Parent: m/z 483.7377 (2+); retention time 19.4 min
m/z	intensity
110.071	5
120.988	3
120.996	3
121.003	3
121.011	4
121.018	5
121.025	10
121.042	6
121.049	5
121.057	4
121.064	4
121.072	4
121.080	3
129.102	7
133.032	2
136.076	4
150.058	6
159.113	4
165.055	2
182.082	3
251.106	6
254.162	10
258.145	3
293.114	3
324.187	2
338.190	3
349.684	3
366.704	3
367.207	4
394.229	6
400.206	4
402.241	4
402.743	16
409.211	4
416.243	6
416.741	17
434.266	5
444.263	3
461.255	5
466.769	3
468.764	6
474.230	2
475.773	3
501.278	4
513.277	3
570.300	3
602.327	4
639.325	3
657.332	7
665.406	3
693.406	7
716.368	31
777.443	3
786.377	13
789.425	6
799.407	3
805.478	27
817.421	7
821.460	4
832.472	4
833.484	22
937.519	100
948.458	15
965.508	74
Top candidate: SVRASTNTM, 0.90
Calculated mass: 965.4600 Da; Explained intensity: 15%; Bond coverage: 4 of 8; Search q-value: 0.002; Protein: Leucine zipper protein 1 (LUZP1, Q86V48)
Fragment ions: 716.368 is b7; 817.421 is b8; 251.106 is y2; 150.058 is y1; 789.425 is a8; 409.211 is b8++; 159.113 is a2; 602.327 is b6; 501.278 is b5; 400.206 is b8-H2O++; 349.684 is b7-H2O++; 799.407 is b8-H2O

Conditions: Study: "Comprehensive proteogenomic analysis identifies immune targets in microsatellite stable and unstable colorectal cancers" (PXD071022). Sample from Homo sapiens. Proteolytic digestion was not part of the sample preparation. Instrument for these spectra: Orbitrap Ascend.